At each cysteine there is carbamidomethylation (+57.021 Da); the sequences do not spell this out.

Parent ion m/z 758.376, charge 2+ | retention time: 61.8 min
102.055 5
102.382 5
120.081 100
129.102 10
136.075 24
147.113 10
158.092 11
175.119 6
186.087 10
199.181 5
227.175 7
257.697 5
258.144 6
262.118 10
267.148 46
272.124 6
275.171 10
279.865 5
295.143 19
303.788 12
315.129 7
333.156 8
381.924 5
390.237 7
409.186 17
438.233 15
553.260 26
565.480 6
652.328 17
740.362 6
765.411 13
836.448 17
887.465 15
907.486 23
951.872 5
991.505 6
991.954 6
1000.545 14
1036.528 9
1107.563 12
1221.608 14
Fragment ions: 102.055 is imm(E), 120.081 is imm(F), 129.102 is y1-H2O, 136.075 is imm(Y), 147.113 is y1, 158.092 is NA-CO internal, 186.087 is NA internal, 258.144 is y2-NH3, 262.118 is FN internal, 267.148 is a2, 272.124 is AEA internal, 275.171 is y2, 295.143 is b2, 315.129 is NAE internal, 333.156 is FNA internal, 409.186 is b3, 438.233 is y3, 553.260 is y4, 652.328 is y5, 765.411 is y6, 836.448 is y7, 907.486 is y8, 1036.528 is y9, 1107.563 is y10, 1221.608 is y11
Putative peptide: FFNAEAALVDYQK 0.99
PTMs: none; Calculated monoisotopic mass: 1514.7405 Da; Share of listed intensity explained: 79%; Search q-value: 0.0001; Source protein: Leukocyte elastase inhibitor-like (LOC116293968, A0A6P8HXD8); Observed mass: 1514.737 Da; Order taken from the database: none

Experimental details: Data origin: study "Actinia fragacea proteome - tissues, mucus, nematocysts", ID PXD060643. Organism(s): Actinia fragacea. Sample details: material: nematocysts; extract: SDT buffer protein extract, trypsin digest. Protein digestion was performed with trypsin. The spectra were recorded on Q Exactive HF.